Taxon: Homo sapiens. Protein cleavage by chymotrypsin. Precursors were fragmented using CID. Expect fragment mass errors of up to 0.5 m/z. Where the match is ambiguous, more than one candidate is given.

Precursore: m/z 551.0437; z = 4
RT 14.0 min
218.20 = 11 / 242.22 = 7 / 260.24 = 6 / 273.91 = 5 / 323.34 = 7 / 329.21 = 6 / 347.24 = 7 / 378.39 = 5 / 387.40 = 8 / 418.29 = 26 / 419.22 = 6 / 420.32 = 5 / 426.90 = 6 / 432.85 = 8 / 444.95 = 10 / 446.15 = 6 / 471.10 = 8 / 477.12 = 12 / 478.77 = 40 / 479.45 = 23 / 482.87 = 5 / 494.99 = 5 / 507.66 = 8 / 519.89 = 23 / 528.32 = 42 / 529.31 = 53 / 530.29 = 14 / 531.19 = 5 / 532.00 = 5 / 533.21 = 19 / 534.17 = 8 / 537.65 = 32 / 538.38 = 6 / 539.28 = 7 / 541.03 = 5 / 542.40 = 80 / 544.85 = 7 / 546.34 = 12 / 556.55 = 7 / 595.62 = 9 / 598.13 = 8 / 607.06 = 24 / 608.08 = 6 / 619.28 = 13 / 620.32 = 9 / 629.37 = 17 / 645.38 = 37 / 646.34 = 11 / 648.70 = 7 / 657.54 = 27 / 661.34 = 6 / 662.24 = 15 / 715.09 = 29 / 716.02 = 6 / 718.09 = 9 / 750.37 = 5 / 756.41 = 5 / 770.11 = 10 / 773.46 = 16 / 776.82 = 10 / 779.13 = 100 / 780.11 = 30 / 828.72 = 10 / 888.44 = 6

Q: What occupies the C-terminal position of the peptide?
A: Lysine, K.

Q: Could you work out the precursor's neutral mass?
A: 2200.146 Da = 4 × (m/z − 1.00728).

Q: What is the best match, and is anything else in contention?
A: LREGKQVGSGVTTDQVQAEAK
How sure: 0.99

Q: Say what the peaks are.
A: y2 (218.20), a2 (242.22), y3-H2O (329.21), y3 (347.24), y4 (418.29), y4 iso1 (419.22), y8(2+) (444.95), b14(3+) (477.12), b9(2+) (478.77), b15(3+) (519.89), y5-H2O (528.32), y5-NH3 (529.31), y5-NH3 iso1 (530.29), y5 (546.34), b11(2+) (556.55), y11(2+) or b17(3+) (595.62), b12(2+) (607.06), b18(3+) (619.28), y6 (645.38), y6 iso1 (646.34), b13(2+) (657.54), b19(3+) (662.24), b14(2+) (715.09), y7-NH3 (756.41), b15-H2O(2+) (770.11), y7 (773.46), b15(2+) (779.13), b16(2+) (828.72), y8 (888.44)

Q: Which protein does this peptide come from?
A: Immunoglobulin heavy constant mu (IGHM, P01871), residues 149 to 169 (shared; other genes: 1).

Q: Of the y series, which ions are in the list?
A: y2, y3, y4, y5, y6, y7 and y8.

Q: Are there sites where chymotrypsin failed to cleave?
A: 1; cleavage was missed after L1.